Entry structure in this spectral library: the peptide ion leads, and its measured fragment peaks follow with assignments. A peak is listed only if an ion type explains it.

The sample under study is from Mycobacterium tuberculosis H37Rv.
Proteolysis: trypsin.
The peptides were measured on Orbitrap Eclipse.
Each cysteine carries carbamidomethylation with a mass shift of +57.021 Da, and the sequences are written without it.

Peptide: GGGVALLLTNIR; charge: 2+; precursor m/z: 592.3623
157.1332 179 int AL-CO
158.0920 95 y1-NH3
172.0722 66 b3
175.1190 480 y1
185.1281 81 int AL
200.1390 56 int NI-CO
228.1351 75 int NI
243.1454 321 a4
271.1410 100 b4
288.2034 77 y2
314.1824 257 a5
342.1779 182 b5
385.2199 53 y3-NH3
402.2463 66 y3
427.2662 180 a6
455.2624 122 b6
486.2674 111 y4-NH3
503.2949 345 y4
583.3610 195 precursor-H2O(2+)
616.3791 690 y5
729.4630 884 y6
842.5461 642 y7
913.5829 999 y8
Assignment confidence: 99%